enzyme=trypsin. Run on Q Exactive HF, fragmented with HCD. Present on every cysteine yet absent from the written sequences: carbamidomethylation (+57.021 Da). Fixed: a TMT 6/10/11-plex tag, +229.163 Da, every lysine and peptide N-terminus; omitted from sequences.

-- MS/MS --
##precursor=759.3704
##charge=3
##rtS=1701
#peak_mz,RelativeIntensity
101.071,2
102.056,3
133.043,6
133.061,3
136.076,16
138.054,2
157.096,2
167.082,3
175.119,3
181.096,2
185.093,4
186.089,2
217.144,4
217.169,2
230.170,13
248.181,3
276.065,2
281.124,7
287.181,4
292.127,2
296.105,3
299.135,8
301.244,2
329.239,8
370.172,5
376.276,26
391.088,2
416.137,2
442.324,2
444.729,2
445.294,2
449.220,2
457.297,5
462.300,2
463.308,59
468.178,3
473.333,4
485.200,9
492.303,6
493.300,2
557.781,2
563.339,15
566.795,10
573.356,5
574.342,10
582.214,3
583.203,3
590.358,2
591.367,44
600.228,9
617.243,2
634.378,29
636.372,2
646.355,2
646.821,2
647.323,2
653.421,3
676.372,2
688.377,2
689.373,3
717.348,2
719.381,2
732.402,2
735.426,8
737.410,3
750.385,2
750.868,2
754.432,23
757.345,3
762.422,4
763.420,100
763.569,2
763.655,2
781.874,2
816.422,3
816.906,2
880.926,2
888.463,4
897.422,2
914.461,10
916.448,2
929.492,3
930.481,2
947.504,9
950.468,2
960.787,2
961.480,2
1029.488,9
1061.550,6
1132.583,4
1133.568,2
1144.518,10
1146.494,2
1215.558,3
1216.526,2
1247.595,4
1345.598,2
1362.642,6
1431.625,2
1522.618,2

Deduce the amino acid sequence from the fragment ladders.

The precursor's neutral mass is 2275.089 Da, given m/z 759.3704 and charge 3+.

y ladder as read from the C-terminus, with water plus a proton (19.018) as the base:
y1 376.276: +357.258 = K(+229.16)
y2 463.308: +87.032 = S
y3 591.367: +128.059 = Q
y4 754.432: +163.065 = Y
y5 914.461: +160.029 = C(+57.02)
y6 1029.488: +115.027 = D
y7 1144.518: +115.030 = D
y8 1215.558: +71.040 = A
From the final y ion to the whole peptide (MH+): 1060.54 = unidentified residues

b series, reading in from the N-terminus, initial value a proton (1.007):
b1 329.239: +328.232 = V with the terminal +229.16
b2 492.303: +163.064 = Y
b3 563.339: +71.036 = A
b4 634.378: +71.039 = A
b5 763.420: +129.042 = E
b7 947.504: +184.084 = maybe P + S; order not shown
b8 1061.550: +114.046 = N
b9 1132.583: +71.033 = A
b11 1362.642: +230.059 = possibly D + D

Partial sequence: VYAAE<184.084>NADDCYQSK.

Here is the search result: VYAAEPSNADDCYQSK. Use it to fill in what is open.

184.084: PS, 184.085 by calculation
The peptide's calculated mass is 2275.083 Da.

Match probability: 99%
Assignments: imm. Q at 101.071, imm. E at 102.056, imm. C(cam) at 133.043, imm. Y at 136.076, internal PS-CO at 157.096, internal PS-H2O at 167.082, internal PS at 185.093, internal NA at 186.089, whole tag at 230.170, internal DC at 276.065, internal PSN-H2O at 281.124, y3-H2O²⁺ at 287.181, internal PSN at 299.135, a1 at 301.244, b1 at 329.239, internal PSNA at 370.172, y1 at 376.276, y2-H2O at 445.294, y5-NH3²⁺ at 449.220, y2 at 463.308, internal PSNAD at 485.200, b2 at 492.303, b3 at 563.339, y3-H2O at 573.356, y3-NH3 at 574.342, y3 at 591.367, internal PSNADD at 600.228, b4 at 634.378, a5 at 735.426, y4-NH3 at 737.410, y4 at 754.432, y11²⁺ at 757.345, b5 at 763.420, y5 at 914.461, b7-H2O at 929.492, b7 at 947.504, y6 at 1029.488, b8 at 1061.550, b9 at 1132.583, y7 at 1144.518, y8 at 1215.558, b11 at 1362.642